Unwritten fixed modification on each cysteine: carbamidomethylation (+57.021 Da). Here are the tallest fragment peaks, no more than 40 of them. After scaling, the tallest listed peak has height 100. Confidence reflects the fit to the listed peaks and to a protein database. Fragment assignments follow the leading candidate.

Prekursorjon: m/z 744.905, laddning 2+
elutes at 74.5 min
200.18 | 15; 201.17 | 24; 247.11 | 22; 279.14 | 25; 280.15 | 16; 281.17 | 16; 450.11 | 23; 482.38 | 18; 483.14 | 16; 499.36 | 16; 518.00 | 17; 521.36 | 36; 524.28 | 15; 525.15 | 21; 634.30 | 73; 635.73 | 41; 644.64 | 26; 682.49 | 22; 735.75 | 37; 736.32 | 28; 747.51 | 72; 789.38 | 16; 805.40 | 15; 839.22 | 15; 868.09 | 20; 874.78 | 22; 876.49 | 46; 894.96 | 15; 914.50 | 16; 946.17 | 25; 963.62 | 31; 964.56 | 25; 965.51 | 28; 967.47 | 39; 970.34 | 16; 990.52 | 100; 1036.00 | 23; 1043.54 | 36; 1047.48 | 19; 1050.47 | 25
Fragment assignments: 990.52 is y9, 634.30 is y6, 747.51 is y7, 876.49 is y8, 735.75 is parent-H2O++, 521.36 is y5, 201.17 is b2, 450.11 is y4, 482.38 is b5-NH3, 499.36 is b5
Leading candidate: SLQGLNEILASSTR
Match probability: 0.99
Other contenders: none
Mods: none
Formula: C62H109N19O23
Share of listed intensity explained: 40%
Source protein: DnaJ homolog subfamily C member 2 (Dnajc2, P54103)
Position in protein: 391-404

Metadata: In terms of species, the sample is from Mus musculus. Conditions of this sample: material: oncogene-expressing (E1A, HRas G12V) mouse embryonic fibroblasts; genotype: Rnf144b knockdown (shRNA); medium: DMEM with 10% FBS. Digest: trypsin. Instrument: Orbitrap Eclipse, HCD. MS2 resolution: low (0.5 m/z tolerance).